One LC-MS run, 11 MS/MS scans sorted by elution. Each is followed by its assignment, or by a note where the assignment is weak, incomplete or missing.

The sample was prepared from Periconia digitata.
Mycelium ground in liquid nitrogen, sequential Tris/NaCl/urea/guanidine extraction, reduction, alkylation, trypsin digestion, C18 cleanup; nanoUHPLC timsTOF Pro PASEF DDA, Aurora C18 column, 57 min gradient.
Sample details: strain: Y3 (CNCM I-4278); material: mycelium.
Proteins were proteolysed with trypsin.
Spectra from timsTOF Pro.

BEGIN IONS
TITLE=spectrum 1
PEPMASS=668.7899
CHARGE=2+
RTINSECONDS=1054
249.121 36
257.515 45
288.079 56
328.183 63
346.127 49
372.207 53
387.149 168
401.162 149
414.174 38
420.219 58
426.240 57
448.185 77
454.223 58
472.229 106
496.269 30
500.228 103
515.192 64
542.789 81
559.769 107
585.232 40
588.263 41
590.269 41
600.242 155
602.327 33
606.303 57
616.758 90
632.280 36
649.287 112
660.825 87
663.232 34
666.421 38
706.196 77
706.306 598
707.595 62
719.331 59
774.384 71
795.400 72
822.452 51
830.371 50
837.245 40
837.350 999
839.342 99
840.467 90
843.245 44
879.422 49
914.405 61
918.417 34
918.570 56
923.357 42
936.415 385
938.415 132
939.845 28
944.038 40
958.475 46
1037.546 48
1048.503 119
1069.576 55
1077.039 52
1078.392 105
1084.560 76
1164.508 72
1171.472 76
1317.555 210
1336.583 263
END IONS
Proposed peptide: DGDLVMGDNSSAR (99%)
Precursor neutral mass: 1335.565 Da
Peak labels:
- 420.219: y4
- 649.287: y6
- 706.306: y7
- 837.350: y8
- 936.415: y9
- 1164.508: y11
- 288.079: b3
- 401.162: b4
- 500.228: b5
- 918.417: y9-H2O
- 328.183: int(DLV)

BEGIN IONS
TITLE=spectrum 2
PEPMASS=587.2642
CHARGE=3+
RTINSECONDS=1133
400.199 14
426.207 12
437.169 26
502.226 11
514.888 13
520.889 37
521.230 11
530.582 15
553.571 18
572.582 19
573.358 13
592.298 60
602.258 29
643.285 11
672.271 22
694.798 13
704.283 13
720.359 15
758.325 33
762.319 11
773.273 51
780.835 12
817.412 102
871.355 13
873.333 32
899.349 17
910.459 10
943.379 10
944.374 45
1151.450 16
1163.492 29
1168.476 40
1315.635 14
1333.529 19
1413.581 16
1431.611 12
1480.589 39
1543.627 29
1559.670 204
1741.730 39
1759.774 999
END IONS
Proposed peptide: TVQVEYVAPQSQTTR and an iron(III) ion in place of three protons (+52.911 Da), position not fixed by the fragments (40%); or something unlisted (60%)
Precursor neutral mass: 1758.771 Da
Peak labels:
- 592.298: y5
- 720.359: y6
- 817.412: y7
- 1431.611: y12
- 1559.670: y13
- 773.273: b6
- 943.379: b8
- 1168.476: b10
- 400.199: y7-H2O^2+
- 1413.581: y12-H2O
- 1151.450: b10-NH3
- 1759.774: precursor

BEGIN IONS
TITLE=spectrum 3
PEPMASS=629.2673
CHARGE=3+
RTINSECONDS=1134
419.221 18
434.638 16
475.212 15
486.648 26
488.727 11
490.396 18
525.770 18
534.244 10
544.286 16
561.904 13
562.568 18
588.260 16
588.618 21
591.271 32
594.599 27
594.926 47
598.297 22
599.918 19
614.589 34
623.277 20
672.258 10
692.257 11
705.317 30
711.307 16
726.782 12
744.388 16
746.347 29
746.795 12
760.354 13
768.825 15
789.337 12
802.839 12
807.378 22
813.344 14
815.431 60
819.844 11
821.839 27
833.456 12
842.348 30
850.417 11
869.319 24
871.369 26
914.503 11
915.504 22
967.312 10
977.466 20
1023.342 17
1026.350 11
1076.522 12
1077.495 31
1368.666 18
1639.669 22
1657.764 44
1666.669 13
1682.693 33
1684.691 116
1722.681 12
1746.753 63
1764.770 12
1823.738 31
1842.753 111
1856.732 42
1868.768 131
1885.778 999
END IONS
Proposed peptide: TTFDETSHVASIQPGSR with an iron(III) ion in place of three protons (+52.911 Da) (unlocalised) (40%); or something unlisted (60%)
Precursor neutral mass: 1884.780 Da
Peak labels:
- 544.286: y5
- 744.388: y7
- 815.431: y8
- 914.503: y9
- 1368.666: y13
- 768.825: y14^2+
- 842.348: y15^2+
- 561.904: y15^3+
- 486.648: b8^2+
- 1666.669: y15-NH3
- 726.782: b13-H2O^2+
- 1885.778: precursor

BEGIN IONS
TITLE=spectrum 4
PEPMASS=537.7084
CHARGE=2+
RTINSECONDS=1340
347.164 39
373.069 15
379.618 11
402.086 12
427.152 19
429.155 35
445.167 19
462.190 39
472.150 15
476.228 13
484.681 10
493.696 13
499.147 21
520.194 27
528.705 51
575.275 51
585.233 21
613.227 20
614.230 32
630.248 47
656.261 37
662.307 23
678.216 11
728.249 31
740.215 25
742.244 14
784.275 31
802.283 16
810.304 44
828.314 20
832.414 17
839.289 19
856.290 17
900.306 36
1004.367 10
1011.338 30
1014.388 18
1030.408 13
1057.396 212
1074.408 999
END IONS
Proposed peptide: AFVELDGDR, carrying an iron(III) ion in place of three protons (+52.911 Da) at an undetermined site (90%)
Precursor neutral mass: 1073.402 Da
Peak labels:
- 347.164: y3
- 462.190: y4
- 575.275: y5
- 856.290: y7
- 613.227: b5
- 728.249: b6
- 900.306: b8
- 445.167: y4-NH3
- 740.215: y6-NH3
- 839.289: y7-NH3
- 528.705: precursor-H2O^2+

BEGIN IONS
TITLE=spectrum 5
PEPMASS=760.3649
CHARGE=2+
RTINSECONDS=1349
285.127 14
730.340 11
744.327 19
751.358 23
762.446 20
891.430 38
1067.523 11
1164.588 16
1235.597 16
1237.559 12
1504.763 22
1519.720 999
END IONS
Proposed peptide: HFATTADMTAALNR (90%)
Precursor neutral mass: 1518.715 Da
Cleavage: one end was not made by the enzyme
Peak labels:
- 891.430: y8
- 1164.588: y11
- 1235.597: y12
- 744.327: b7
- 751.358: precursor-H2O^2+

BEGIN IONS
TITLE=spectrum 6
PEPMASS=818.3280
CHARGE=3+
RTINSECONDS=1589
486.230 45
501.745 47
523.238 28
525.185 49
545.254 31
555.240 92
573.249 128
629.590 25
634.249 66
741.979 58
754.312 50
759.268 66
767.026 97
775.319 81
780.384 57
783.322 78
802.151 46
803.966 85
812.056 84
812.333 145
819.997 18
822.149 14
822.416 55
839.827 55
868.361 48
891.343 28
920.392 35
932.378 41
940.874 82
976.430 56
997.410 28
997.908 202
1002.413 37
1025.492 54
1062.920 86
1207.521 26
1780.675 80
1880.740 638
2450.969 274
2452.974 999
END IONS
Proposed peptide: GDGTEITTEAPDSEMFDHEEDK (60%); or something unlisted (40%)
Precursor neutral mass: 2451.962 Da
Peak labels:
- 839.827: y14^2+
- 1880.740: y16
- 940.874: y16^2+
- 997.410: y17^2+
- 741.979: y19^3+
- 573.249: b6
- 555.240: b6-H2O
- 545.254: a6
- 812.333: precursor-H2O^3+
- 2452.974: precursor

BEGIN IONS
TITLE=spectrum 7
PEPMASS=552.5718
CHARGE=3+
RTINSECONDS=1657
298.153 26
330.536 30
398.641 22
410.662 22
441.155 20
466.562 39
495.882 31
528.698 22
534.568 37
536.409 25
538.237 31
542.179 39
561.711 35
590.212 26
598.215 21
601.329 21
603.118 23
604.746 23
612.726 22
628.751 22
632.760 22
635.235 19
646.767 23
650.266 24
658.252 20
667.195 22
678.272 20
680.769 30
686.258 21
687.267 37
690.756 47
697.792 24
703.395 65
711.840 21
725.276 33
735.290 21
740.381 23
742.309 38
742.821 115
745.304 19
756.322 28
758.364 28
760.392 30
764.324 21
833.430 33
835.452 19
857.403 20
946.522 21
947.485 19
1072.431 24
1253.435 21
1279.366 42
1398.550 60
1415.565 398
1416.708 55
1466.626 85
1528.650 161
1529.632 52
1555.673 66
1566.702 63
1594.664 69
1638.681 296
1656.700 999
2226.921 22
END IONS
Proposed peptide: TANLDAANEELNSLK, carrying an iron(III) ion in place of three protons (+52.911 Da) at an undetermined site (35%); or something unlisted (65%)
Precursor neutral mass: 1654.694 Da
Peak labels:
- 703.395: y6
- 628.751: y11^2+
- 742.309: y13^2+
- 1466.626: y13-NH3

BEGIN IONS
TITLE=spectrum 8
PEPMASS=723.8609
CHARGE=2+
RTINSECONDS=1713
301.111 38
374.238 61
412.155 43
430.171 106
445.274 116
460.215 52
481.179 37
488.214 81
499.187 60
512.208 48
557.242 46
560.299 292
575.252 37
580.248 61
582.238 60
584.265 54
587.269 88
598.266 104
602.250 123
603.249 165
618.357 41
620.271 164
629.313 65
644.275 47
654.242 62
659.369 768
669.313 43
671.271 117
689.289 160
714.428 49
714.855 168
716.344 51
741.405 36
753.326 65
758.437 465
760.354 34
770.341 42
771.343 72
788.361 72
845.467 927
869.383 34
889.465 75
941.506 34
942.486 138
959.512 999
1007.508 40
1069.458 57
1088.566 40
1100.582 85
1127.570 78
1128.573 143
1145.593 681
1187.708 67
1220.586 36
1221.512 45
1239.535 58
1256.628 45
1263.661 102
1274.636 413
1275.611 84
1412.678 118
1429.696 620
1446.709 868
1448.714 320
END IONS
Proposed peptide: TAEWNSVVDANLK (99%)
Precursor neutral mass: 1445.707 Da
Cleavage: one end was not made by the enzyme
Peak labels:
- 374.238: y3
- 445.274: y4
- 560.299: y5
- 659.369: y6
- 758.437: y7
- 845.467: y8
- 959.512: y9
- 1145.593: y10
- 1274.636: y11
- 488.214: b4
- 602.250: b5
- 689.289: b6
- 788.361: b7
- 741.405: y7-NH3
- 941.506: y9-H2O
- 942.486: y9-NH3
- 1127.570: y10-H2O
- 1128.573: y10-NH3
- 1256.628: y11-H2O
- 629.313: y11-NH3^2+
- 671.271: b6-H2O
- 770.341: b7-H2O
- 460.215: a4
- 760.354: a7
- 714.855: precursor-H2O^2+
- 1446.709: precursor
- 301.111: int(DAN)
- 430.171: int(EWN)

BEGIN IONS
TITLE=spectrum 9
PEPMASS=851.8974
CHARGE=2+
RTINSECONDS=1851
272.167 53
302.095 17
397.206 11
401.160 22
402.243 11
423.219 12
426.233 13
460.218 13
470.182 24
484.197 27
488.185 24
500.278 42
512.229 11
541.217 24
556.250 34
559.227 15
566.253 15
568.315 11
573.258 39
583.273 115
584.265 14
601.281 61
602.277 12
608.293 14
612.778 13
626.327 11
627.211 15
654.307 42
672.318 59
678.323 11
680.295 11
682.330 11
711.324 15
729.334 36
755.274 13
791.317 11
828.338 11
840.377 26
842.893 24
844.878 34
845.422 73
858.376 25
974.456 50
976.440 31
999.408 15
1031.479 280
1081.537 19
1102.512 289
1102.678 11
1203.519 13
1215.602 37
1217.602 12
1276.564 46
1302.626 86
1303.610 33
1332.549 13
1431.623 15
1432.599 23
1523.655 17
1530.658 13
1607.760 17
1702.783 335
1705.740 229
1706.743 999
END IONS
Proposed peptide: ADDVSIAGEDMVEVPR (99%)
Precursor neutral mass: 1701.780 Da
Cleavage: one end was not made by the enzyme
Peak labels:
- 272.167: y2
- 500.278: y4
- 845.422: y7
- 974.456: y8
- 1031.479: y9
- 1102.512: y10
- 1215.602: y11
- 608.293: y11^2+
- 1302.626: y12
- 302.095: b3
- 401.160: b4
- 601.281: b6
- 672.318: b7
- 729.334: b8
- 858.376: b9
- 1203.519: b12
- 1332.549: b13
- 1431.623: b14
- 470.182: b5-H2O
- 583.273: b6-H2O
- 654.307: b7-H2O
- 711.324: b8-H2O
- 840.377: b9-H2O
- 842.893: precursor-H2O^2+
- 1702.783: precursor

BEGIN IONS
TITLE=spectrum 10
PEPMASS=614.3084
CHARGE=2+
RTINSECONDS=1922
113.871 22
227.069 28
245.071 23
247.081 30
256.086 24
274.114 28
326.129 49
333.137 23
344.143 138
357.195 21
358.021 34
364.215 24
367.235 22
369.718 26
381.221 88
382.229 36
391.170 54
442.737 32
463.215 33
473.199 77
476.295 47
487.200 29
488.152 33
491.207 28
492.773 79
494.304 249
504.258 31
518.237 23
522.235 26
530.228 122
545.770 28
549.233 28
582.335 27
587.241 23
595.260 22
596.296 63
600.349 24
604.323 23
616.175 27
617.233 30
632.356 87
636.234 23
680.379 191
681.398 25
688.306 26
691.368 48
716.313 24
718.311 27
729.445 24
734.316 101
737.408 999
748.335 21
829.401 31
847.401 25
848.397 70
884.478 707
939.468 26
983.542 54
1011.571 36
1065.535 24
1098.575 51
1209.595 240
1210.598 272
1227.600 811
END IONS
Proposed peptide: EDVFGWIKPH (99%)
Precursor neutral mass: 1226.602 Da
Cleavage: one end was not made by the enzyme
Peak labels:
- 381.221: y3
- 494.304: y4
- 680.379: y5
- 737.408: y6
- 884.478: y7
- 442.737: y7^2+
- 983.542: y8
- 1098.575: y9
- 245.071: b2
- 344.143: b3
- 491.207: b4
- 734.316: b6
- 847.401: b7
- 476.295: y4-H2O
- 227.069: b2-H2O
- 326.129: b3-H2O
- 473.199: b4-H2O
- 530.228: b5-H2O
- 716.313: b6-H2O
- 829.401: b7-H2O
- 463.215: a4
- 504.258: int(FGWI)

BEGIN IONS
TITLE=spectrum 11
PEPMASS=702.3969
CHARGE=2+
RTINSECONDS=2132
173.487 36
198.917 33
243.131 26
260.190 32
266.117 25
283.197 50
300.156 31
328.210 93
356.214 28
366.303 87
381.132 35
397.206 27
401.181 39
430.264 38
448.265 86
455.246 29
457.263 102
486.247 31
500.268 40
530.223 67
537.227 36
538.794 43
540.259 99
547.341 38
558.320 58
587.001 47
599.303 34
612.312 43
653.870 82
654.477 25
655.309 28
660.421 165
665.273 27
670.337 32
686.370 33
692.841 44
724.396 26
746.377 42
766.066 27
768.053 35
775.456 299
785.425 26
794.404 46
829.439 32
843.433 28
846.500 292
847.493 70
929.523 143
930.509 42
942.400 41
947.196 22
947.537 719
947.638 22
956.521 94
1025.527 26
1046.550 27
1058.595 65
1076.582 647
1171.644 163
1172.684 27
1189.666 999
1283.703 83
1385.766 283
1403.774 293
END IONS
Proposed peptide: TLLETADLVSTLK (99%)
Precursor neutral mass: 1402.779 Da
Cleavage: one end was not made by the enzyme
Peak labels:
- 547.341: y5
- 660.421: y6
- 775.456: y7
- 846.500: y8
- 947.537: y9
- 1076.582: y10
- 538.794: y10^2+
- 1189.666: y11
- 457.263: b4
- 558.320: b5
- 956.521: b9
- 430.264: y4-H2O
- 929.523: y9-H2O
- 930.509: y9-NH3
- 1171.644: y11-H2O
- 243.131: int(LE)
- 300.156: int(ADL)
- 356.214: int(LLE)